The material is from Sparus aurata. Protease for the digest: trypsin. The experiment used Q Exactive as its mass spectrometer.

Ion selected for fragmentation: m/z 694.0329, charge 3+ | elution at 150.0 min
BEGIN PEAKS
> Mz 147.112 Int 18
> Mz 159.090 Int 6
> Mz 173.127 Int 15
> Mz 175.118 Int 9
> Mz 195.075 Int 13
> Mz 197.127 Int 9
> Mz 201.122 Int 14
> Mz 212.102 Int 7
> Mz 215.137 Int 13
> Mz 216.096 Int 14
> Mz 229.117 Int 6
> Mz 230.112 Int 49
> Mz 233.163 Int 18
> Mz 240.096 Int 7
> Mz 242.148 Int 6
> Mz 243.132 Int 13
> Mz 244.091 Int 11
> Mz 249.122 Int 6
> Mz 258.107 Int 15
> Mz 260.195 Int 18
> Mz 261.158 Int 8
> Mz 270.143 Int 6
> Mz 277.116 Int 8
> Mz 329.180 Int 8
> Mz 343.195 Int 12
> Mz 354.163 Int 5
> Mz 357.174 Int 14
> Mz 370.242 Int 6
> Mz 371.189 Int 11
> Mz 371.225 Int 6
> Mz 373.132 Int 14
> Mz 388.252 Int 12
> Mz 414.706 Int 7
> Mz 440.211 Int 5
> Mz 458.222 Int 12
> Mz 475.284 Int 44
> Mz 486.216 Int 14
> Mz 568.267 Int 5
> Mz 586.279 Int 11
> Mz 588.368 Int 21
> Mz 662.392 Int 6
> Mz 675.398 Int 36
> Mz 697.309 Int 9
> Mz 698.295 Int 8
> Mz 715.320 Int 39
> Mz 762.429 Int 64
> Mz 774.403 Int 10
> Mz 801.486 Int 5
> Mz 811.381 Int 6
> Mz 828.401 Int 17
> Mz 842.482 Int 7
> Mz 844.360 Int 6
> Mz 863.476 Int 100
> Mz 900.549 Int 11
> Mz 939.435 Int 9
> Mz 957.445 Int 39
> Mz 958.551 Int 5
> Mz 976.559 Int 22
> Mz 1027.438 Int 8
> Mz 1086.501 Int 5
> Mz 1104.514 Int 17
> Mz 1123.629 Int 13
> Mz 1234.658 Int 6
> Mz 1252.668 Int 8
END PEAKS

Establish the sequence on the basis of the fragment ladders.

With m/z 694.0329 and charge 3+, the precursor has a neutral mass of 2079.077 Da.

The y ladder begins at 19.018 (water plus a proton) and is read from the C-terminus:
y1 147.112: +128.094 = K
y2 260.195: +113.083 = L/I
y3 388.252: +128.057 = Q
y4 475.284: +87.032 = S
y5 588.368: +113.084 = L/I
y6 675.398: +87.030 = S
y7 762.429: +87.031 = S
y8 863.476: +101.047 = T
y9 976.559: +113.083 = L/I
y10 1123.629: +147.070 = F
y11 1252.668: +129.039 = E
Mass difference, last y ion to MH+: 827.42 = residues not identified by this step

b series, N-terminal residue first, counted from a proton (1.007):
b2 230.112: +229.105 = maybe Q + T; order not shown
b3 343.195: +113.083 = L/I
b4 458.222: +115.027 = D
b5 586.279: +128.057 = Q
b6 715.320: +129.041 = E
b7 828.401: +113.081 = L/I
b8 957.445: +129.044 = E
b9 1104.514: +147.069 = F

These singly charged ions give only part of the sequence: [229.105 Da]LDQELEFLTSSLSQLK. Leu and Ile weigh the same, so both are written L.

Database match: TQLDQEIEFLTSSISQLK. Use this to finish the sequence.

- TQ: calculated 229.106, observed 229.105
The whole peptide comes to 2079.074 Da, against 2079.077 measured.

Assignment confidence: 0.99
Fragment assignments:
y(1)	147.112
internal SI-CO	173.127
internal LT-H2O	197.127
internal SI	201.122
b(2)-H2O	212.102
internal LT	215.137
internal SQ	216.096
internal LD	229.117
b(2)	230.112
internal FL-CO	233.163
internal QE-H2O	240.096
internal QL	242.148
internal EI	243.132
internal DQ	244.091
internal EF-CO	249.122
internal QE	258.107
y(2)	260.195
internal FL	261.158
internal EF	277.116
internal ISQ	329.180
b(3)	343.195
internal QLD	357.174
y(3)-H2O	370.242
internal QEI	371.189
y(3)-NH3	371.225
internal DQE	373.132
y(3)	388.252
b(4)-H2O	440.211
b(4)	458.222
y(4)	475.284
internal LDQE	486.216
b(5)-H2O	568.267
b(5)	586.279
y(5)	588.368
y(6)	675.398
b(6)-H2O	697.309
b(6)-NH3	698.295
b(6)	715.320
y(7)	762.429
b(7)-NH3	811.381
b(7)	828.401
y(8)	863.476
b(8)-H2O	939.435
b(8)	957.445
y(9)-H2O	958.551
y(9)	976.559
b(9)-H2O	1086.501
b(9)	1104.514
y(10)	1123.629
y(11)-H2O	1234.658
y(11)	1252.668